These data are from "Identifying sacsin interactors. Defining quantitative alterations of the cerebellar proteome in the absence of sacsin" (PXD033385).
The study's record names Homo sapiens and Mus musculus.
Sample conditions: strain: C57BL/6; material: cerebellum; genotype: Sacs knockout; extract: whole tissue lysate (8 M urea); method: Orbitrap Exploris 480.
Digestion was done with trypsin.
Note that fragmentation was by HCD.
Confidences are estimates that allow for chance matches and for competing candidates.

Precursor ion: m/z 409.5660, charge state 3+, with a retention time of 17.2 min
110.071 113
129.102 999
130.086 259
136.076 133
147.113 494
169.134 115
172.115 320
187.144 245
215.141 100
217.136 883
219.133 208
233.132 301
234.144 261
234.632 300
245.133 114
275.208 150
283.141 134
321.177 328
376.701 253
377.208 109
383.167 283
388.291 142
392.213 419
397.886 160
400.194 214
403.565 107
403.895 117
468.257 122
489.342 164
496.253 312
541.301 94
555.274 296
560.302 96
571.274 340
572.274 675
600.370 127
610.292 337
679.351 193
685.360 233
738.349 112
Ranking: {"(-17.03)-QDRLNQTLKK": 0.50, "(-17.03)-QDRINQTIKK": 0.50}
Fragment annotation for the leading candidate:
y1-H2O	129.102
y1	147.113
b5	610.292
b4	496.253
b3	383.167
y1-NH3	130.086
y4	489.342
y2	275.208
y3	388.291
y5-NH3	600.370
a4	468.257
p-NH3+++	403.895
b6	738.349
p-H2O+++	403.565